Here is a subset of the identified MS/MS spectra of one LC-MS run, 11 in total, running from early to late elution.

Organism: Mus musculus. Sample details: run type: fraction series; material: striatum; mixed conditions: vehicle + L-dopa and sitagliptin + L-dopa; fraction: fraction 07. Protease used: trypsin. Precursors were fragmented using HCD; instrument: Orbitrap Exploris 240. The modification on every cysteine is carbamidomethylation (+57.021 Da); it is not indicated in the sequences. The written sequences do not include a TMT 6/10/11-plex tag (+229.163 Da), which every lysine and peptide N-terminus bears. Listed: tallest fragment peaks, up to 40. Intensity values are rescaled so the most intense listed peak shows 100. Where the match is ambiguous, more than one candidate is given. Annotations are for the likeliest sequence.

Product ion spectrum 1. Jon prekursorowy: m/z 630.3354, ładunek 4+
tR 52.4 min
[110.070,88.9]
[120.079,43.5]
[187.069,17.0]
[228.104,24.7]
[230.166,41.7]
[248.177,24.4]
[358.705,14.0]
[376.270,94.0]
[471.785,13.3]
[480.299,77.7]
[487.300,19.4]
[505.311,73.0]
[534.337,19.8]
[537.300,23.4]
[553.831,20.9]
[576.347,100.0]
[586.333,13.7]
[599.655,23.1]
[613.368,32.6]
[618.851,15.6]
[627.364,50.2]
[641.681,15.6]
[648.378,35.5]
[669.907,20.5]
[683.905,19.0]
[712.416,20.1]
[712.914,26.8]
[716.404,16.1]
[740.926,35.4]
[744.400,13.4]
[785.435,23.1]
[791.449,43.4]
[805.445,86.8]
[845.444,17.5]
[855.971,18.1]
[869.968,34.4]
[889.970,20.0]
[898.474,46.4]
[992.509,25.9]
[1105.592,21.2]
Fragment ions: 376.270: y1 +K | 505.311: y2 +E | 576.347: y3 +A | 480.299: b4^2 | 553.831: b5^2 +F | 627.364: b6^2 +F | 683.905: b7^2 +I | 712.416: b8^2 +G | 740.926: b9^2 +G | 805.445: b10^2 +E | 537.300: b10^3 | 869.968: b11^2 +E | 898.474: b12^2 +G | 487.300: y2-H2O | 716.404: y5-CH4SO | 845.444: y6-CH4SO | 471.785: b4-NH3^2 | 618.851: b6-NH3^2 | 889.970: b12-NH3^2 | 187.069: int(GE) | 120.079: imm(F) | 230.166: cleaved tag | 712.914: b8^2 iso1
Suggested sequence: RKTDFFIGGEEGM[+15.9949]AEK
P(correct): 99%
Calculated mass: 2517.3506 Da; Neutral mass: 2517.312 Da

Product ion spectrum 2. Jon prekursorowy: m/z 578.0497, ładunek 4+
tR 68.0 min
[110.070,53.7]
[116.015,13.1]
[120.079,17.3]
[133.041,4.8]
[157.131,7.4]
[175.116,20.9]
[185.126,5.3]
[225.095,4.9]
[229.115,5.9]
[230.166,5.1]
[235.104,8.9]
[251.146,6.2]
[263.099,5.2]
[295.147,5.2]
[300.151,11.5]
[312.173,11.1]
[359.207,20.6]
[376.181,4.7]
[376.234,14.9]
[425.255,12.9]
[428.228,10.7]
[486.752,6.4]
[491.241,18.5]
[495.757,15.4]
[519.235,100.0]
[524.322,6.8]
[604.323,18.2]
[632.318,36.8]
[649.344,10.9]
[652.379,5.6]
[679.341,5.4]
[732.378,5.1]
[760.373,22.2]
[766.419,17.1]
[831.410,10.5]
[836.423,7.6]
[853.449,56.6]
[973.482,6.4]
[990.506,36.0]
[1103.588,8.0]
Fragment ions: 175.116: y1 +R | 312.173: y2 +H | 425.255: y3 +I | 524.322: y4 +V | 652.379: y5 +Q | 766.419: y6 +N | 853.449: y7 +S | 990.506: y8 +H | 495.757: y8^2 | 1103.588: y9 +L | 359.207: b1 +E | 519.235: b2 +C | 632.318: b3 +L | 760.373: b4 +Q | 831.410: b5 +A | 295.147: y2-NH3 | 836.423: y7-NH3 | 973.482: y8-NH3 | 486.752: y8-H2O^2 | 491.241: a2 | 604.323: a3 | 732.378: a4 | 157.131: int(AL-CO) | 185.126: int(AL) | 225.095: int(HS) | 229.115: int(LD) | 235.104: int(DF-CO) | 251.146: int(LH) | 263.099: int(DF) | 300.151: int(ALD) | 376.181: int(LDF) | 110.070: imm(H) | 120.079: imm(F) | 133.041: imm(C(cam)) | 230.166: cleaved tag
Suggested sequence: ECLQALDFLHSNQVIHR
P(correct): 99%
Calculated mass: 2308.1949 Da; Neutral mass: 2308.170 Da

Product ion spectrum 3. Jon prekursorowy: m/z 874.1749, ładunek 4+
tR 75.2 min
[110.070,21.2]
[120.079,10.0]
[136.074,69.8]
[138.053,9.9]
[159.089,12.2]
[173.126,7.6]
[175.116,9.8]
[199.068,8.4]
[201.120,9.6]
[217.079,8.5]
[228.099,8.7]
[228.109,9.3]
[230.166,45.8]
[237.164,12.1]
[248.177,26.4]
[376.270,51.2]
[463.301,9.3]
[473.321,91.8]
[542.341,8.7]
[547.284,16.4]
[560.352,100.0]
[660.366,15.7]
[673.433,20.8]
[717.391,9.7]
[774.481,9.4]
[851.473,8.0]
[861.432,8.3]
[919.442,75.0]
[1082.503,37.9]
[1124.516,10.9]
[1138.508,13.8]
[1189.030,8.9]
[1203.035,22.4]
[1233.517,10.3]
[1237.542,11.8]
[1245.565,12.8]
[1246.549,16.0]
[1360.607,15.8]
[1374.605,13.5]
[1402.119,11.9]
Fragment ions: 376.270: y1 +K | 473.321: y2 +P | 237.164: y2^2 | 560.352: y3 +S | 673.433: y4 +I | 774.481: y5 +T | 547.284: b3 +STE | 660.366: b4 +L | 717.391: b5 +G | 919.442: b7 +SD | 1082.503: b8 +Y | 1245.565: b9 +Y | 1374.605: b10 +E | 1138.508: b19^2 | 1203.035: b20^2 +E | 1246.549: b21^2 +S | 1360.607: b23^2 +LD | 542.341: y3-H2O | 1237.542: b21-H2O^2 | 1402.119: b24-H2O^2 | 173.126: int(LS-CO) | 199.068: int(ES-H2O) | 201.120: int(LS) | 217.079: int(ES) | 136.074: imm(Y) | 230.166: cleaved tag
Suggested sequence: STELGSDYYELSDSRGSAQESLDTISPK
P(correct): 99%
Calculated mass: 3492.7150 Da; Neutral mass: 3492.670 Da

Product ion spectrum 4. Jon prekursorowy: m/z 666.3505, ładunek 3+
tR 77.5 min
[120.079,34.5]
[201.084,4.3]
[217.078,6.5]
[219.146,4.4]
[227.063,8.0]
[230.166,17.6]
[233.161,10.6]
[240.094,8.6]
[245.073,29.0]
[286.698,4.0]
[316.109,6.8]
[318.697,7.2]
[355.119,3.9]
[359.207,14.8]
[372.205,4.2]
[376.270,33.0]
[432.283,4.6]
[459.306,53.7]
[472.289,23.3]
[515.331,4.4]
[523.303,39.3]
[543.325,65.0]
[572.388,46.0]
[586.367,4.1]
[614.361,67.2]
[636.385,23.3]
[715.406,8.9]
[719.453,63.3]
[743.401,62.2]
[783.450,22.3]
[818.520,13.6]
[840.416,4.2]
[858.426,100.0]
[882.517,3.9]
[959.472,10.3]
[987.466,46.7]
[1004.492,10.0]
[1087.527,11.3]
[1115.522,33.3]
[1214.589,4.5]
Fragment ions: 376.270: y1 +K | 523.303: y2 +M[+15.9949] | 636.385: y3 +L | 318.697: y3^2 | 783.450: y4 +F | 882.517: y5 +V | 359.207: b1 +E | 472.289: b2 +L | 543.325: b3 +A | 614.361: b4 +A | 743.401: b5 +E | 858.426: b6 +D | 987.466: b7 +E | 1115.522: b8 +Q | 1214.589: b9 +V | 459.306: y2-CH4SO | 572.388: y3-CH4SO | 286.698: y3-CH4SO^2 | 719.453: y4-CH4SO | 818.520: y5-CH4SO | 840.416: b6-H2O | 515.331: a3 | 586.367: a4 | 715.406: a5 | 959.472: a7 | 1087.527: a8 | 201.084: int(AE) | 217.078: int(ED-CO) | 227.063: int(ED-H2O) | 245.073: int(ED) | 316.109: int(AED) | 120.079: imm(F) | 230.166: cleaved tag
Suggested sequence: ELAAEDEQVFLM[+15.9949]K
P(correct): 99%
Calculated mass: 1996.0593 Da; Neutral mass: 1996.030 Da

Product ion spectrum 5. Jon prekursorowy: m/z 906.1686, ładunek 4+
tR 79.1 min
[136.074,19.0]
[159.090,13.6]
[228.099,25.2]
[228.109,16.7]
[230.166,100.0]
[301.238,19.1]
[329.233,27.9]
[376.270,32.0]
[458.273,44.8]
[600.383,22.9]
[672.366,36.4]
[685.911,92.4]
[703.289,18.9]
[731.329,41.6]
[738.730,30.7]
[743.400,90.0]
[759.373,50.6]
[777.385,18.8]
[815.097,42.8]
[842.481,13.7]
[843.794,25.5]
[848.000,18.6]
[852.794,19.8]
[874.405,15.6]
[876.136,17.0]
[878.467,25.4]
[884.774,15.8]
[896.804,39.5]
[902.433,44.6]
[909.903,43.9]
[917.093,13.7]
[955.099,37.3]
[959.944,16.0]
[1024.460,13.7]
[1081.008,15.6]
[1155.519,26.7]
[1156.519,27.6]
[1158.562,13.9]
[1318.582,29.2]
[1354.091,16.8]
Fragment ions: 376.270: y1 +K | 777.385: y10^2 | 902.433: y12^2 +SY | 959.944: y13^2 +D | 1024.460: y14^2 +E | 1081.008: y15^2 +L | 955.099: y21^3 | 458.273: b2 +LD | 759.373: b4 +WD | 874.405: b5 +D | 731.329: b10^2 | 909.903: b13^2 +LED | 136.074: imm(Y) | 159.090: imm(W) | 230.166: cleaved tag
Suggested sequence: LDWDDRTTNDLEDSYGQEWTYEQRK
P(correct): 90%
Calculated mass: 3620.7061 Da; Neutral mass: 3620.645 Da

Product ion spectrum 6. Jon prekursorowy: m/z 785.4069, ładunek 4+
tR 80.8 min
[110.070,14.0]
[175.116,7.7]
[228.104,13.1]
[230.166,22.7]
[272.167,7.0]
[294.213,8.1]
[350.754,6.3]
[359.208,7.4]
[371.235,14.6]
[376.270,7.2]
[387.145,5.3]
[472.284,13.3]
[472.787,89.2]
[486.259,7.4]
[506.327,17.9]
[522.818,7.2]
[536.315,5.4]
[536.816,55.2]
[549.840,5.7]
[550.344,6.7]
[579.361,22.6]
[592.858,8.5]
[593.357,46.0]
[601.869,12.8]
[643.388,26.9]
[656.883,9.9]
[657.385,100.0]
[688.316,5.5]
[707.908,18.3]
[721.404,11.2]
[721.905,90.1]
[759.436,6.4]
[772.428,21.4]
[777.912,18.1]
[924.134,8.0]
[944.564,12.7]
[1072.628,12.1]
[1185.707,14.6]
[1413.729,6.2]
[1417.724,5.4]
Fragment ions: 175.116: y1 +R | 272.167: y2 +P | 371.235: y3 +V | 486.259: y4 +D | 688.316: y6 +SD | 294.213: b1^2 +K | 350.754: b2^2 +L | 506.327: b5^2 +PVD | 549.840: b6^2 +S | 230.166: cleaved tag | 550.344: b6^2 iso1
Suggested sequence: KLPVDSVFNKFEDEDSDDVPR
P(correct): 90%
Calculated mass: 3137.6489 Da; Neutral mass: 3137.598 Da

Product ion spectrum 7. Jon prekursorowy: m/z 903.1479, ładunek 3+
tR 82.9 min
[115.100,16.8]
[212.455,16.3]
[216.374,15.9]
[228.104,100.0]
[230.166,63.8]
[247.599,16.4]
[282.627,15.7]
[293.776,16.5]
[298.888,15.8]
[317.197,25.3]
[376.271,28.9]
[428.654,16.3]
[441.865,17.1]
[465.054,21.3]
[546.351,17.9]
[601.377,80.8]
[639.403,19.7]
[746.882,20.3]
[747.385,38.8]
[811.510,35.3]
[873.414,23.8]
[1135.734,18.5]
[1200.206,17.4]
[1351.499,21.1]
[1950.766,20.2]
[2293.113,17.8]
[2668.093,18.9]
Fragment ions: 376.271: y1 +K | 601.377: y3 +PQ | 811.510: y5 +PL | 317.197: b1 +S | 873.414: b6 | 746.882: b9^2 +FKD | 230.166: cleaved tag
Suggested sequence: SPWASDFKDFQEPLPQK
P(correct): 90%
Calculated mass: 2706.4626 Da; Neutral mass: 2706.422 Da

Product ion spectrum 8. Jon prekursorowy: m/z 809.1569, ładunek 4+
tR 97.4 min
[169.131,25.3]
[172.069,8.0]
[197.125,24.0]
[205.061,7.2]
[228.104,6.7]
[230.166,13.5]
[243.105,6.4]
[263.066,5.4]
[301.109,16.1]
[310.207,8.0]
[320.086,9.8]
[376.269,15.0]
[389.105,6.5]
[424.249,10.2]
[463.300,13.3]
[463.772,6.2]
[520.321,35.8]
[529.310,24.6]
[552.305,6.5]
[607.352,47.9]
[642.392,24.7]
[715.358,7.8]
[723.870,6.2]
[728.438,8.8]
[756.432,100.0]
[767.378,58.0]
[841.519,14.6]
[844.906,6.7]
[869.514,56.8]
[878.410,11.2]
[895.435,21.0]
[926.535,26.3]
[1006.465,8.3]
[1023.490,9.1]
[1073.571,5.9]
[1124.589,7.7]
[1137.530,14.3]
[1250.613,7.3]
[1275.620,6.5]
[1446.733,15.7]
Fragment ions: 376.269: y1 +K | 463.300: y2 +S | 520.321: y3 +G | 607.352: y4 +S | 767.378: y5 +C | 895.435: y6 +Q | 1023.490: y7 +Q | 1137.530: y8 +N | 1250.613: y9 +L | 1446.733: y11 +PV | 723.870: y11^2 | 529.310: b3 +LGE | 642.392: b4 +L | 756.432: b5 +N | 869.514: b6 +I | 926.535: b7 +G | 1073.571: b8 +M[+15.9949] | 1275.620: b10 +DS | 878.410: y6-NH3 | 1006.465: y7-NH3 | 715.358: y11-NH3^2 | 1124.589: b9-CH4SO | 728.438: a5 | 841.519: a6 | 169.131: int(VP-CO) | 172.069: int(GN) | 197.125: int(VP) | 205.061: int(GM[+15.9949]) | 243.105: int(NQ) | 263.066: int(M[+15.9949]D) | 301.109: int(GNE) | 310.207: int(PVL) | 320.086: int(GM[+15.9949]D) | 424.249: int(PVLN) | 552.305: int(PVLNQ) | 230.166: cleaved tag
Suggested sequence: LGELNIGM[+15.9949]DSLGNEVPVLNQQCSGSK
P(correct): 99%
Calculated mass: 3232.6474 Da; Neutral mass: 3232.598 Da

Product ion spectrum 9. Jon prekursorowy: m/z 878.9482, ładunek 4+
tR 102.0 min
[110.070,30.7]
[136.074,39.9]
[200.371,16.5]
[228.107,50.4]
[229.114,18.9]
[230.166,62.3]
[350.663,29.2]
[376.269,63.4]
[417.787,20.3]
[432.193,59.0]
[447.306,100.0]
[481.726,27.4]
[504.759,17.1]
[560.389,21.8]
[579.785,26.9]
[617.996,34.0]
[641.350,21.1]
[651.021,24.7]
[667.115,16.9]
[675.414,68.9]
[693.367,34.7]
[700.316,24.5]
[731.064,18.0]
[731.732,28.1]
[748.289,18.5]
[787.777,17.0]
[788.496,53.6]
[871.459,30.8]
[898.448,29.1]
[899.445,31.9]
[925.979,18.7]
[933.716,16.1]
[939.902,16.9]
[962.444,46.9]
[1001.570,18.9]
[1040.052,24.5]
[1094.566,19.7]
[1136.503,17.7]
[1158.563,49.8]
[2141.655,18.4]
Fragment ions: 376.269: y1 +K | 447.306: y2 +A | 560.389: y3 +I | 675.414: y4 +D | 788.496: y5 +L | 700.316: b4 | 350.663: b4^2 | 432.193: b5^2 +Y | 962.444: b6 +V | 481.726: b6^2 | 1158.563: b8 +PV | 579.785: b8^2 | 898.448: b6-CH4SO | 1094.566: b8-CH4SO | 229.114: int(VE) | 110.070: imm(H) | 136.074: imm(Y) | 230.166: cleaved tag | 899.445: b6-CH4SO iso1
Suggested sequence: M[+15.9949]ADHYVPVPGGPNNNNYANVELILDIAK
P(correct): 90%
Calculated mass: 3511.8175 Da; Neutral mass: 3511.764 Da

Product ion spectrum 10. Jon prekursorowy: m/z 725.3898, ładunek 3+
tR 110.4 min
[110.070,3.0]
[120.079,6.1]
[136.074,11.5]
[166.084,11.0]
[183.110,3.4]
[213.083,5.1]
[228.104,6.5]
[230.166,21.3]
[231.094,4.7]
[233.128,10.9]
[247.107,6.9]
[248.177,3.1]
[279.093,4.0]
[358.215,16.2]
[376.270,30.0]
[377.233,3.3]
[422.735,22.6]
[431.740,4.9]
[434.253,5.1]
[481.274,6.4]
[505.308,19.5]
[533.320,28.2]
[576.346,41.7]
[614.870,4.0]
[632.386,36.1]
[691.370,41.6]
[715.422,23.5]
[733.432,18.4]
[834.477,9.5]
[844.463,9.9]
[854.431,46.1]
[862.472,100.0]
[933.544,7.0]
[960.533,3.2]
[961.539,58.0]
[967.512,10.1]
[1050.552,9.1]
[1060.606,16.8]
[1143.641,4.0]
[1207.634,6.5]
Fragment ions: 376.270: y1 +K | 505.308: y2 +E | 576.346: y3 +A | 691.370: y4 +D | 854.431: y5 +Y | 967.512: y6 +I | 377.233: b1 +F | 434.253: b2 +G | 533.320: b3 +V | 632.386: b4 +V | 733.432: b5 +T | 862.472: b6 +E | 961.539: b7 +V | 1060.606: b8 +V | 1207.634: b9 +M[+15.9949] | 1050.552: y7-CH4SO | 715.422: b5-H2O | 844.463: b6-H2O | 1143.641: b9-CH4SO | 834.477: a6 | 933.544: a7 | 213.083: int(TE-H2O) | 231.094: int(TE) | 247.107: int(VM[+15.9949]) | 279.093: int(YD) | 120.079: imm(F) | 136.074: imm(Y) | 230.166: cleaved tag
Suggested sequence: FGVVTEVVM[+15.9949]IYDAEK
P(correct): 99%
Calculated mass: 2173.1746 Da; Neutral mass: 2173.148 Da

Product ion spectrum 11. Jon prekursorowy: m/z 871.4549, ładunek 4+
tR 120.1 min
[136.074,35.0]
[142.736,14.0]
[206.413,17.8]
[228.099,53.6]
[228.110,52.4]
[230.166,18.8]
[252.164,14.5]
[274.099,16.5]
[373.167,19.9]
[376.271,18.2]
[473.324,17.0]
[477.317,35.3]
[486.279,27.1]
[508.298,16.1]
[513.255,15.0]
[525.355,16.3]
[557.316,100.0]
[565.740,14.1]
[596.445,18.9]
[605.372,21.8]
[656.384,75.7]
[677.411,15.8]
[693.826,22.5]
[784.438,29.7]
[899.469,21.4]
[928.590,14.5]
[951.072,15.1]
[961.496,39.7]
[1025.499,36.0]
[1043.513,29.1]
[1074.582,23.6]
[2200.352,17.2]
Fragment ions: 376.271: y1 +K | 477.317: y2 +T | 605.372: y3 +Q | 1025.499: y7 | 513.255: y7^2 | 486.279: b3 +NAA | 557.316: b4 +A | 656.384: b5 +V | 784.438: b6 +Q | 899.469: b7 +D | 1043.513: b9 +GS | 961.496: y7-CH4SO | 1074.582: y8-CH4SO | 274.099: int(TDG) | 373.167: int(TDGV) | 136.074: imm(Y) | 230.166: cleaved tag
Suggested sequence: NAAAVQDGSQYSVLLIITDGVISDM[+15.9949]AQTK
P(correct): 90%
Calculated mass: 3481.8380 Da; Neutral mass: 3481.790 Da